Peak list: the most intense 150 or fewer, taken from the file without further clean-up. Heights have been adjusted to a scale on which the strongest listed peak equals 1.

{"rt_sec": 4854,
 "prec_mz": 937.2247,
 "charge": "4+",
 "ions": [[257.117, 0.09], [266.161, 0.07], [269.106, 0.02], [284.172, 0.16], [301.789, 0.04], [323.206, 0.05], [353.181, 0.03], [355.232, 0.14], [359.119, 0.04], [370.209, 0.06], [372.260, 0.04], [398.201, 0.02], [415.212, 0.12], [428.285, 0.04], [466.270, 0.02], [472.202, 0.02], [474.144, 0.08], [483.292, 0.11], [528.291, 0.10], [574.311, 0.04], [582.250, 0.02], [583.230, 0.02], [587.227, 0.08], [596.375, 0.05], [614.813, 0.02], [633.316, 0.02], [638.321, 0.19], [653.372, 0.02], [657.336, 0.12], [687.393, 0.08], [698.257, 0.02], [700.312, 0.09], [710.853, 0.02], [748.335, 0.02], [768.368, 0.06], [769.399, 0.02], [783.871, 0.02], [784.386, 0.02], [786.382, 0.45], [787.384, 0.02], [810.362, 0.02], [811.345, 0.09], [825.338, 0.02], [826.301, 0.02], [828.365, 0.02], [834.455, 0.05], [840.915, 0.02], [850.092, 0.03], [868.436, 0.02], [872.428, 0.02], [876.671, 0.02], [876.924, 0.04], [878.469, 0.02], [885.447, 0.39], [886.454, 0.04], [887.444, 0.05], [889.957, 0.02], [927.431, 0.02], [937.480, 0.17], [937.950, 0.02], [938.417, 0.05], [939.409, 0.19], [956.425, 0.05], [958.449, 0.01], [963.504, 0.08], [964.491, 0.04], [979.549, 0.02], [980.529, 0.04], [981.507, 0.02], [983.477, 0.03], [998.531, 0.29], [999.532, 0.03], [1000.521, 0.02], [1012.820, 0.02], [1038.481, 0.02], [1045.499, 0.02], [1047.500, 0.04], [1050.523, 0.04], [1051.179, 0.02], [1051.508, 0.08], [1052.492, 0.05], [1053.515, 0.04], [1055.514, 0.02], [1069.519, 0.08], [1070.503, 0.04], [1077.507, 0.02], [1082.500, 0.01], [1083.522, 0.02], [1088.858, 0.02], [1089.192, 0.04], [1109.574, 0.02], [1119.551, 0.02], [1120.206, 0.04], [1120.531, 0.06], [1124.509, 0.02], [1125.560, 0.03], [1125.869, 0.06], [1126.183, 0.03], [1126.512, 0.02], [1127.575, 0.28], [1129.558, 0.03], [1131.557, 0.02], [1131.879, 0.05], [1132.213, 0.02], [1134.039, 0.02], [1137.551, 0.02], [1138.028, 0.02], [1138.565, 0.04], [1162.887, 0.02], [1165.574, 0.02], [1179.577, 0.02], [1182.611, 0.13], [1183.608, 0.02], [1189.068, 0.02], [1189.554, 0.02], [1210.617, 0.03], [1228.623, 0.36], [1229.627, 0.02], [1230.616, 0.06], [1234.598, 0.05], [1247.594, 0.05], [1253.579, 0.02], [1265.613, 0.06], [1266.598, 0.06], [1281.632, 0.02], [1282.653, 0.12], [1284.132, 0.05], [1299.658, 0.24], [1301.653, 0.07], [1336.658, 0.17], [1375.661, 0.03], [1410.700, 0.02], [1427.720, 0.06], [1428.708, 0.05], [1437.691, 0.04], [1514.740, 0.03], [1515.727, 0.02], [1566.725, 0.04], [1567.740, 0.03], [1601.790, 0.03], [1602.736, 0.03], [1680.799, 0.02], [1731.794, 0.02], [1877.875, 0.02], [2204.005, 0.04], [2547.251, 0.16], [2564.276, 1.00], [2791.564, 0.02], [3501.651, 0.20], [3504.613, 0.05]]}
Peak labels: y2 +HK at 284.172, y3 +M at 415.212, y4 +L at 528.291, y5 +E at 657.336, y6 +E at 786.382, y7 +V at 885.447, y8 +L at 998.531, y9 +E at 1127.575, y10 +T at 1228.623, y10²⁺ at 614.813, y11 +A at 1299.658, y12 +Q at 1427.720, y13 +S at 1514.740, y14 +S at 1601.790, y16 +FE at 1877.875, y22 at 2564.276, y22²⁺ at 1282.653, b3 +LLQ at 355.232, b4 +Q at 483.292, b5 +L at 596.375, b9 at 1069.519, b10 +I at 1182.611, y2-H2O at 266.161, y6-H2O at 768.368, y8-H2O at 980.529, y8-NH3 at 981.507, y9-H2O at 1109.574, y10-H2O at 1210.617, y11-H2O at 1281.632, y12-NH3 at 1410.700, y22-NH3 at 2547.251, y30-H2O at 3501.651, b4-NH3 at 466.270, b9-H2O at 1051.508, b9-NH3 at 1052.492, b10-NH3 at 1165.574, b23-NH3²⁺ at 1301.653, int MH at 269.106, int PPK at 323.206, int DEN at 359.119, int LQQ at 370.209, int QLDD at 472.202, int DDEN at 474.144, int PPKHN at 574.311, int PPKHNI at 687.393, y6 isotope at 787.384, y7 isotope at 886.454, y8 isotope at 999.532, b10 isotope at 1183.608, y10 isotope at 1229.627
Best match: LLQQLDDENIPPKHNIFESSQATELVEELMHK
Estimated probability: 99%
Formula: C164H261N43O55S; Monoisotopic mass: 3744.8669 Da; Precursor error: +0.7 ppm; Cleavages seen: 19 of 31; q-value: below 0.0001

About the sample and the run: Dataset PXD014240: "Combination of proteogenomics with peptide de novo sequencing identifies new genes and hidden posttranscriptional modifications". The biological source of the sample is Sordaria macrospora. Recorded for this sample: strain: R19027 (wild type); genotype: wild type; genome: PRJNA391581; material: mycelium; time: 7 days; medium: BMM liquid medium; method: trypsin digestion, pH 8. The proteins underwent trypsin digestion.